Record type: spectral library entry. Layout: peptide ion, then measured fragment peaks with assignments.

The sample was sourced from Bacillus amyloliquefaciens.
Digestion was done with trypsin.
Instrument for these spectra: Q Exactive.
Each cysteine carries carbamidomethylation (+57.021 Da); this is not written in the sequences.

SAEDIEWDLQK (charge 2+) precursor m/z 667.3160
101.071  17 [Q immonium] / 102.055  31 [E immonium] / 120.081  7
127.035  7 / 131.082  100 [a2] / 136.076  10
147.112  11 [y1] / 159.076  76 [b2] / 159.089  10 [W immonium]
165.879  9 / 165.982  7 / 185.164  9
197.128  9 / 213.089  8 / 215.138  11
227.065  7 [int. ED-H2O] / 232.877  6 / 242.149  8 [int. LQ]
245.077  29 [int. ED] / 257.162  11 [y2-H2O] / 258.144  17 [y2-NH3]
275.173  8 [y2] / 288.120  9 [b3] / 316.113  8 [int. AED]
340.153  8 / 362.982  7 / 388.258  12 [y3]
403.144  34 [b4] / 431.155  10 [int. EWD] / 488.237  10
503.283  16 [y4] / 618.354  7 / 689.358  34 [y5]
818.402  46 [y6] / 931.489  13 [y7] / 961.506  14
1046.505  14 [y8] / 1175.536  9 [y9]
Match confidence: 0.99

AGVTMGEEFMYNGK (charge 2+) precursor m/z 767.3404
104.054  14 [M immonium] / 110.072  23 / 120.081  27 [F immonium]
129.102  24 [y1-H2O] / 136.076  50 [Y immonium] / 147.113  16 [y1]
156.076  13 / 157.097  46 [int. GV] / 159.092  23
175.119  13 / 187.071  13 [int. GE] / 201.124  21 [int. VT]
204.134  46 [y2] / 205.101  46 [int. TM-CO] / 221.378  11
228.135  43 [b3] / 233.096  17 [int. TM] / 277.118  10 [int. EF]
311.171  46 [b4-H2O] / 318.178  52 [y3] / 329.182  20 [b4]
409.188  20 / 481.240  59 [y4] / 522.269  13
612.278  27 [y5] / 759.351  48 [y6] / 789.341  16
848.181  11 / 888.398  28 [y7] / 889.594  12
890.397  56 / 944.006  14 / 1017.437  13 [y8]
1057.441  17 [y9-NH3] / 1074.460  100 [y9] / 1205.493  46 [y10]
1206.481  15 / 1306.525  15 / 1307.567  15
1359.946  13
Match confidence: 0.99

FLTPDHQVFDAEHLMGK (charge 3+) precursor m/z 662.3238
103.039  3 / 110.071  40 [H immonium] / 120.081  100 [F immonium]
120.089  4 / 129.102  7 [y1-H2O] / 130.086  3 [y1-NH3]
136.075  10 / 147.102  3 / 147.112  7 [y1]
159.091  2 / 171.148  3 / 183.112  2
185.165  19 / 186.122  2 [y2-H2O] / 199.181  3
200.139  10 [int. QV-CO] / 204.134  12 [y2] / 213.159  3
215.138  3 [int. LT] / 227.175  2 / 228.134  3 [int. QV]
233.142  3 / 233.165  54 [a2] / 261.159  21 [b2]
263.103  2 [int. FD] / 266.124  4 [int. HQ] / 286.138  10
335.175  16 [y3] / 343.162  2 / 350.143  3 [int. PDH]
362.205  3 [b3] / 399.223  4 / 448.258  6 [y4]
463.248  4 / 478.204  4 [int. PDHQ] / 579.247  3
585.318  4 [y5] / 588.754  3 / 600.242  3
639.284  4 / 645.288  2 / 678.318  3
706.338  7 [y12++] / 710.388  2 / 713.327  2
714.354  2 [y6] / 736.402  3 / 785.391  7 [y7]
812.384  9 [y14++] / 814.397  3 / 827.398  14
839.363  2 / 862.901  7 [y15++] / 900.416  7 [y8]
941.404  3 / 1029.457  2 / 1030.454  2 [y9-NH3]
1039.438  3 / 1047.492  15 [y9] / 1097.559  3
1110.548  13 / 1140.490  6 / 1146.542  9 [y10]
1274.606  3 [y11]
Match confidence: 0.99

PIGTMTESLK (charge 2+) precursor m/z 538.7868
116.383  10 / 129.102  22 [y1-H2O] / 136.076  35
147.113  20 [y1] / 163.762  10 / 165.878  10
183.149  100 [a2] / 211.143  11 [b2] / 260.194  13 [y2]
299.064  8 / 300.793  9 / 310.590  9
320.287  10 / 347.229  18 [y3] / 524.164  10
866.436  78 [y8] / 972.078  10 / 979.507  15 [y9]
Match confidence: 0.99